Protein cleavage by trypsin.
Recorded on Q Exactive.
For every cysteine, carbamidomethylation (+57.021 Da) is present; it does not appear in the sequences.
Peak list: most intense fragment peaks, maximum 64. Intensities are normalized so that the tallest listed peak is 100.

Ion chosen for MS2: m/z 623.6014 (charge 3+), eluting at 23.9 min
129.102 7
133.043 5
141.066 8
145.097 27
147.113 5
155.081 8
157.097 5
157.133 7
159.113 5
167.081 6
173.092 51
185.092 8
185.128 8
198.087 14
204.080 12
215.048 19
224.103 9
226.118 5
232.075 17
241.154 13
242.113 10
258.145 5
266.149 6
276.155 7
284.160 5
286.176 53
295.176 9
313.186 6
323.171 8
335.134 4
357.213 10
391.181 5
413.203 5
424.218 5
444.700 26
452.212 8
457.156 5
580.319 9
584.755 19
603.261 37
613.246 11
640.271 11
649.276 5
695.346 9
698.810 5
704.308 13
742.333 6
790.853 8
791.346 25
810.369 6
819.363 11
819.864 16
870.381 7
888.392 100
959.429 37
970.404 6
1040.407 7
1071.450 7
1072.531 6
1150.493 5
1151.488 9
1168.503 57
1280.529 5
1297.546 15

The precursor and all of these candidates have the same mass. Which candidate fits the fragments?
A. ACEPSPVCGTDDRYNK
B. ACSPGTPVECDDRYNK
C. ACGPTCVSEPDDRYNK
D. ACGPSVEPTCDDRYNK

D; ACGPSVEPTCDDRYNK. The counts of b and y ions that match are 7 for A, 9 for B, 9 for C and 16 for D.

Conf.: 99%
Marked peaks: 1168.50 = y9, 584.76 = y9^2+, 232.08 = b2, 819.86 = y14^2+ M+1, 1297.55 = y10, 204.08 = a2, 640.27 = y10-H2O^2+, 819.36 = y14^2+, 242.11 = internal GPS, 224.10 = internal GPS-H2O, 695.35 = y5, 580.32 = y4, 790.85 = y13^2+, 129.10 = y1-H2O, 1071.45 = y8, 970.40 = y7, 742.33 = y12^2+, 266.15 = internal PSV-H2O, 810.37 = y6, 413.20 = internal PSVE, 649.28 = y10^2+, 284.16 = internal PSV, 147.11 = y1, 1150.49 = y9-H2O, 133.04 = imm C(cam), 698.81 = y11^2+, 424.22 = y3, 1280.53 = y10-NH3
Probable second peptide in the scan: TAIAPSTPDDEK, charge 2, m/z 622.80; its peaks: 173.09 = b2, 276.16 = y2, 286.18 = b3, 357.21 = b4, 391.18 = y3, 603.26 = y5, 704.31 = y6, 791.35 = y7, 888.39 = y8, 959.43 = y9